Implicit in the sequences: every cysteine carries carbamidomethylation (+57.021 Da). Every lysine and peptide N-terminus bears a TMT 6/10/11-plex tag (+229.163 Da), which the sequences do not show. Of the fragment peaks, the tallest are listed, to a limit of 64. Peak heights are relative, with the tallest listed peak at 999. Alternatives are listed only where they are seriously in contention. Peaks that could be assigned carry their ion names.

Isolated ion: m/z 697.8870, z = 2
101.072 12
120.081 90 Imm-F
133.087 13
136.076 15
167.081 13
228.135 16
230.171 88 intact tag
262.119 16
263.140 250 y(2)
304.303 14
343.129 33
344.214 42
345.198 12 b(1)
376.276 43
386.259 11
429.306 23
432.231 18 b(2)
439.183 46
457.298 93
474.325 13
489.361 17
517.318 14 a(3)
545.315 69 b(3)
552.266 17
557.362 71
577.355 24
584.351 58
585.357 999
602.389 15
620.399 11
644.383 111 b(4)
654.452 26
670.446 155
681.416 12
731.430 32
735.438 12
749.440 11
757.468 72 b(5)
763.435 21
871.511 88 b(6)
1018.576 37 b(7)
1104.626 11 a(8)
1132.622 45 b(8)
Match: DSIVLNFNPF, 0.90
Modifications: only the fixed ones; Elemental formula: C63[13C]4H100N13[15N]O18; Calculated monoisotopic mass: 1393.7445 Da; Matched intensity: 32%; Cleavages seen: 8 of 9; From protein: Carnitine O-palmitoyltransferase 2, mitochondrial (Cpt2, P18886); Location: 125-134; Neutral mass: 1393.759 Da; Peptide ends: one end was not made by the enzyme; Residues the ladder does not order: P9-F10

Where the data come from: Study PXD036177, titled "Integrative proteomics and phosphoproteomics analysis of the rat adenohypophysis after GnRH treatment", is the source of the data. Sample organism: Rattus norvegicus. The sample: material: adenohypophysis; multiplexed conditions: negative control and GnRH (gonadorelin) treated. Cleaved with trypsin. Acquisition details: instrument Q Exactive HF, fragmentation HCD.